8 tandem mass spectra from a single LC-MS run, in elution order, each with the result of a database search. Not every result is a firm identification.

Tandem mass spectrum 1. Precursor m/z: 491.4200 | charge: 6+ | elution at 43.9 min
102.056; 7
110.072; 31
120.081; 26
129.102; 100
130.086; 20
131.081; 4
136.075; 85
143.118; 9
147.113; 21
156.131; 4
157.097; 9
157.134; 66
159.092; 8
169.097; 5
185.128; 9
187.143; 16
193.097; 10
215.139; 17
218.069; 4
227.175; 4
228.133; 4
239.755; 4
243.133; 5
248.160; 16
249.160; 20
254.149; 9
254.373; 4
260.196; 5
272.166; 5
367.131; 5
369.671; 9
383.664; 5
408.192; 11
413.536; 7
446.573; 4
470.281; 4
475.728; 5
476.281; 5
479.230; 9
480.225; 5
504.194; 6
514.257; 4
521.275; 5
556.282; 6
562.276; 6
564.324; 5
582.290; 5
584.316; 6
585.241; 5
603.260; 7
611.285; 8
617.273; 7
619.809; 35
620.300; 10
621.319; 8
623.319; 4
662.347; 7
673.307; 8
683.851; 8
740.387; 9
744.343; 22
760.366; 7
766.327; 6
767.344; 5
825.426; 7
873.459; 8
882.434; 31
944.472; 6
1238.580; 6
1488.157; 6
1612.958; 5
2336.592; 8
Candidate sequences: {"VGNIIDTMITDAFLKADDYIEITGAGGK as its M+2 isotope": "very weak, 30%", "FSNGFIQFLGEPYRLM(+15.99)TASGTHGRIK": "very weak, 15%", "VGN(+0.98)IIDTMITDAFLKADDYIEITGAGGK as its M+1 isotope": "very weak, 15%"}
Measured neutral mass: 2942.476 Da (M+2 peak)
Peak annotations under the best match: 129.102: a2+; 136.075: imm. Y; 619.809: y12++; 120.081: imm. F; 147.113: y1+; 130.086: y1-NH3+; 157.097: b2+; 611.285: y12-NH3++; 102.056: imm. E; 1238.580: y12+; 562.276: y11++; 131.081: y3++

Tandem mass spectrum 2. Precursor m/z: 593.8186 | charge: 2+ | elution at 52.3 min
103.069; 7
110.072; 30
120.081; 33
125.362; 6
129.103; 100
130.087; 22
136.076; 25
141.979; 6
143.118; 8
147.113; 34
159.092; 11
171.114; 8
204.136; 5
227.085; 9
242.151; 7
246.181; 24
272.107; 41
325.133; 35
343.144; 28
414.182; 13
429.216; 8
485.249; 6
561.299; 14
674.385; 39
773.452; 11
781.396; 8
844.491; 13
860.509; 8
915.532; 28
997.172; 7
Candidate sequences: {"C(+39.99)KAAVLWEVK": "moderate, 75%"}
Measured neutral mass: 1185.623 Da
Peak annotations: 129.103: y1-H2O+; 272.107: b2+; 674.385: y5+; 325.133: b3-H2O+; 147.113: y1+; 343.144: b3+; 915.532: y8+; 246.181: y2+; 130.087: y1-NH3+; 561.299: y4+; 844.491: y7+; 414.182: b4+; 159.092: imm. W; 773.452: y6+; 429.216: internal-LWE; 143.118: internal-AV-CO; 171.114: internal-AV; 242.151: internal-AAV

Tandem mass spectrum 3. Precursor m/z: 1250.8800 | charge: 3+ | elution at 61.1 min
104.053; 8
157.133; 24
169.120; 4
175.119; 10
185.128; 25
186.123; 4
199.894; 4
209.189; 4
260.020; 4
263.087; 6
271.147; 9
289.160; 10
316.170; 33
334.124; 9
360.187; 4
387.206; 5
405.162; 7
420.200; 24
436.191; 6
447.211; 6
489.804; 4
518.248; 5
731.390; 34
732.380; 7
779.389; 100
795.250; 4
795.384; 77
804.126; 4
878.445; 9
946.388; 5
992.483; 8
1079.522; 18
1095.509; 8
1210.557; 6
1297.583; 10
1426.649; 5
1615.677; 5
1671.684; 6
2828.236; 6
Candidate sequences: {"AIMMASQSLMC(+57.02)GHQDVMVAGGM(+15.99)ESMSNVPYVMNR as its M+2 isotope": "very weak, 35%", "AIMMASQSLM(+15.99)C(+57.02)GHQDVMVAGGMESMSNVPYVMNR as its M+2 isotope": "very weak, 25%", "AIMMASQSLMC(+57.02)GHQDVM(+15.99)VAGGMESMSNVPYVMNR as its M+2 isotope": "very weak, 25%"}
Localization is not certain.
Protein's organism: Homo sapiens
Measured neutral mass: 3749.618 Da (M+2 peak)
Peak annotations under the best match: 779.389: y6+; 316.170: b3+; 185.128: b2+; 157.133: a2+; 420.200: y3+; 1079.522: y9+; 289.160: y2+; 175.119: y1+; 1297.583: y11+; 878.445: y7+; 334.124: internal-MMA; 992.483: y8+; 104.053: imm. M; 405.162: internal-LMC(+57.02); 447.211: b4+; 263.087: internal-MM; 1210.557: y10+; 1615.677: b30++; 946.388: b17++; 518.248: b5+; 1426.649: y12+

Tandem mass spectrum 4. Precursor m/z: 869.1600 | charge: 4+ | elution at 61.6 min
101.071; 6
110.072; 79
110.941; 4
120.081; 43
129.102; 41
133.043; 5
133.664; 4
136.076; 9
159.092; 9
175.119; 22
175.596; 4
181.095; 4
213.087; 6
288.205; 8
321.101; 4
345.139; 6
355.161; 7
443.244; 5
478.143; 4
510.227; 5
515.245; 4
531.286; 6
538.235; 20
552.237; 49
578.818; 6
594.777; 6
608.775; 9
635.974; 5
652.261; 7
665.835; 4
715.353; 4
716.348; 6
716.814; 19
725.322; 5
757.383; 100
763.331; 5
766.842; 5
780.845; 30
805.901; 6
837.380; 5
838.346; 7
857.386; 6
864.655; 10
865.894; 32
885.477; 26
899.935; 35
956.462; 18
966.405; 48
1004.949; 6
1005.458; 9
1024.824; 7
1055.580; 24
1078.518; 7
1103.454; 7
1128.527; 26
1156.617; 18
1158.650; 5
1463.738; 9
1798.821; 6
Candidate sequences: {"THNLSFQDC(+57.02)ESLQAVFDPASC(+57.02)PHM(+15.99)LRAPAR as its M+2 isotope": "weak, 40%"}
Measured neutral mass: 3472.611 Da (M+2 peak)
Peak annotations: 110.072: imm. H; 552.237: b9++; 120.081: imm. F; 865.894: b15++; 780.845: b13++; 175.119: y1+; 716.814: b12++; 956.462: y17++; 1103.454: b9+; 1078.518: y28+++; 857.386: b15-NH3++; 101.071: imm. Q; 133.043: imm. C(cam)

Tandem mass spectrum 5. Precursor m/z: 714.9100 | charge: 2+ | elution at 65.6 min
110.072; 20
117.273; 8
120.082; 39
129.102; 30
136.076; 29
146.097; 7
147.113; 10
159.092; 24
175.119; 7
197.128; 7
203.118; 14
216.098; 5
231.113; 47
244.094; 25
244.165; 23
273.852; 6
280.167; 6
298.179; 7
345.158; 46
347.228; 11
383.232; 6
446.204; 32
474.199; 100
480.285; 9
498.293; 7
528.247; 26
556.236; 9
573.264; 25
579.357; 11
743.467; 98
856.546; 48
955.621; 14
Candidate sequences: {"(+26.02)-FGNEVIPVTVTVK": "strong, 90%"}
Explained intensity: 76%
Bonds covered: 7 of 12
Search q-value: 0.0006
Protein's organism: Homo sapiens
Measured neutral mass: 1427.805 Da
Peak annotations: 474.199: b4+; 743.467: y7+; 856.546: y8+; 231.113: b2+; 345.158: b3+; 120.082: imm. F; 446.204: a4+; 129.102: y1-H2O+; 244.094: internal-NE; 573.264: b5+; 203.118: a2+; 955.621: y9+; 347.228: y3+; 147.113: y1+; 556.236: b5-NH3+; 197.128: internal-PV; 498.293: internal-PVTVT; 146.097: a1+; 216.098: internal-NE-CO

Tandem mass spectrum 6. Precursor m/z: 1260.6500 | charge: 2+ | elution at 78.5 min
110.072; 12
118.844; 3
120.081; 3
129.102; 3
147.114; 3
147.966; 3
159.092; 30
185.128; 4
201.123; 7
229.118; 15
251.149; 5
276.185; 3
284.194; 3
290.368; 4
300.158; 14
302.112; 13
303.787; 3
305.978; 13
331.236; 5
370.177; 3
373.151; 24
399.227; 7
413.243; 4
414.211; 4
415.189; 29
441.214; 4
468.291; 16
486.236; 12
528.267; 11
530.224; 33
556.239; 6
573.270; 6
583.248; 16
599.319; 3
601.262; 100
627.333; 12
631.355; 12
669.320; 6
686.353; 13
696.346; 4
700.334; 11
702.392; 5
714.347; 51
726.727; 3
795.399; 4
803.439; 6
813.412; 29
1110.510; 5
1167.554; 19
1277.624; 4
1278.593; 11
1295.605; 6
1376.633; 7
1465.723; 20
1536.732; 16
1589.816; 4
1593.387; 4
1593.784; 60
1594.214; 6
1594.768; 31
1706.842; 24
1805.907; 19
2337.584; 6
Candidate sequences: {"DLWDAIVIGAGIQGC(+57.02)FTAYHLAK as its M+1 isotope": "very strong, 99%"}
Explained intensity: 69%
Bonds covered: 15 of 22
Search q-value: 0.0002
Protein's organism: Homo sapiens
Measured neutral mass: 2519.285 Da (M+1 peak)
Peak annotations: 601.262: b5+; 1593.784: y15+; 714.347: b6+; 530.224: b4+; 159.092: imm. W; 813.412: b7+; 373.151: internal-WDA; 1465.723: y13+; 1167.554: y10+; 468.291: y4+; 583.248: b5-H2O+; 229.118: b2+; 300.158: internal-DAI; 302.112: internal-WD; 686.353: a6+; 631.355: y5+; 486.236: internal-LWDA; 110.072: imm. H; 1278.593: y11-NH3+; 201.123: a2+; 803.439: y7+; 1295.605: y11+; 573.270: a5+; 251.149: internal-HL; 331.236: y3+; 702.392: y6+; 185.128: internal-AI; 795.399: b7-H2O+; 414.211: internal-YHL; 147.114: y1+; 129.102: y1-H2O+; 120.081: imm. F; 284.194: internal-AIV

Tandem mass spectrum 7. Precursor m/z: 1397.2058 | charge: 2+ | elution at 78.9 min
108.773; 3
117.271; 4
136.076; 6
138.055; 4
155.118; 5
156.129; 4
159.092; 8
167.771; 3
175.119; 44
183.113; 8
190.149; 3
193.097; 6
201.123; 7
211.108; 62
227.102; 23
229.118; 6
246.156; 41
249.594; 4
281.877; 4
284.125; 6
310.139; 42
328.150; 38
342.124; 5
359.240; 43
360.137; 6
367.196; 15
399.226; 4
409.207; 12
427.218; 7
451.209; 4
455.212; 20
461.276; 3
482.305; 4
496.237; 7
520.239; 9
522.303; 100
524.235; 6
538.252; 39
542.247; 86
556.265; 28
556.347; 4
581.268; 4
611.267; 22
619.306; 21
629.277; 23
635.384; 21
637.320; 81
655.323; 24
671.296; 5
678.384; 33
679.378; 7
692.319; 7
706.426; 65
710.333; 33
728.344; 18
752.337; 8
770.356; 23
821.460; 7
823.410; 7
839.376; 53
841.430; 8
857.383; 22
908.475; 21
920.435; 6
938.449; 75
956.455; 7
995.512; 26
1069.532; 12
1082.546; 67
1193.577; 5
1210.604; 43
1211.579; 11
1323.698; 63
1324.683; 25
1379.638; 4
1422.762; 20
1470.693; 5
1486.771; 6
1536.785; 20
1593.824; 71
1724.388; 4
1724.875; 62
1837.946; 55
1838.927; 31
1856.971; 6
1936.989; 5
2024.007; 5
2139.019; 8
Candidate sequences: {"(+42.01)-VSPETVDSVIMGNVLQSSSDAIYLAR": "strong, 90%"}
Explained intensity: 78%
Bonds covered: 23 of 25
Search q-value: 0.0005
Protein's organism: Homo sapiens
Measured neutral mass: 2792.397 Da
Peak annotations: 522.303: y4+; 542.247: internal-PETVD; 637.320: b6-H2O+; 938.449: b9-H2O+; 1593.824: y15+; 1082.546: y10+; 706.426: y6+; 1323.698: y12+; 1724.875: y16+; 211.108: b2-H2O+; 1837.946: y17+; 839.376: b8-H2O+; 175.119: y1+; 1210.604: y11+; 359.240: y3+; 310.139: internal-PET-H2O; 246.156: y2+; 538.252: b5-H2O+; 328.150: internal-PET; 556.265: b5+; 995.512: y9+; 655.323: b6+; 629.277: internal-PETVDS; 227.102: internal-PE; 770.356: b7+; 857.383: b8+; 635.384: y5+; 908.475: y8+; 1422.762: y13+; 455.212: b4+; 1536.785: y14+; 1069.532: b10+; 752.337: b7-H2O+; 821.460: y7+; 427.218: a4+; 201.123: a2+; 956.455: b9+; 229.118: b2+; 136.076: imm. Y; 1193.577: y11-NH3+; 1936.989: y18+; 1470.693: b14+; 461.276: internal-AIYL

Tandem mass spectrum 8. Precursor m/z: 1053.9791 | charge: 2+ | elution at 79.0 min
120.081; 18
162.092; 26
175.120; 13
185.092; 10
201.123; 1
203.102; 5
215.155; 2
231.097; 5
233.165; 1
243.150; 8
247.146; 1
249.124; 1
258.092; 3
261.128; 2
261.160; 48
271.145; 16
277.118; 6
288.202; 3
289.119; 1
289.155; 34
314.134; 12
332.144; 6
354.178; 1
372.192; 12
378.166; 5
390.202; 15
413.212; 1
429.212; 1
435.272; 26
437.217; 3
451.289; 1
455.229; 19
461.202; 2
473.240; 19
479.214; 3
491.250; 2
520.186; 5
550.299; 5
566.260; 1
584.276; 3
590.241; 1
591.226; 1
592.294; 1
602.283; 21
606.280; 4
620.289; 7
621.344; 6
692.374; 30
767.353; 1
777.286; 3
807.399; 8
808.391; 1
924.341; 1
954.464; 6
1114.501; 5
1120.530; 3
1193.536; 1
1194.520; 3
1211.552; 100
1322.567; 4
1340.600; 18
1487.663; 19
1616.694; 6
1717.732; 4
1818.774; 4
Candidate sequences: {"(+42.01)-FVTTEFEPC(+57.02)FDAADFIR": "strong, 85%"}
Explained intensity: 88%
Bonds covered: 14 of 16
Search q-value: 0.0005
Protein's organism: Homo sapiens
Measured neutral mass: 2105.944 Da
Peak annotations: 1211.552: y10+; 261.160: a2+; 289.155: b2+; 692.374: y6+; 162.092: a1+; 435.272: y3+; 602.283: b5-H2O+; 473.240: b4-H2O+; 1487.663: y12+; 120.081: imm. F; 1340.600: y11+; 271.145: b2-H2O+; 390.202: b3+; 175.120: y1+; 372.192: b3-H2O+; 314.134: internal-TTE-H2O; 185.092: internal-TT-H2O; 807.399: y7+; 620.289: b5+; 277.118: internal-EF; 332.144: internal-TTE; 954.464: y8+; 1616.694: y13+; 1114.501: y9+; 231.097: internal-TE; 378.166: internal-TEF; 203.102: internal-TT; 550.299: y4+; 520.186: internal-PC(+57.02)FD; 606.280: y10++; 479.214: internal-TTEF; 258.092: internal-PC(+57.02); 1194.520: y10-NH3+; 288.202: y2+; 491.250: b4+; 201.123: internal-VT; 249.124: internal-EF-CO; 1193.536: y10-H2O+; 591.226: internal-PC(+57.02)FDA; 592.294: a5+; 767.353: b6+

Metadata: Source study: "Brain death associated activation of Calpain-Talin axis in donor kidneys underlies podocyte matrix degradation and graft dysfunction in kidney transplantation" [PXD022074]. Derived from Homo sapiens. Experimental condition: run type: fraction series; material: kidney cortex biopsy, pooled; fraction: gel slice 15. Enzyme used for proteolysis: trypsin. Mass spectrometer used: Q Exactive HF.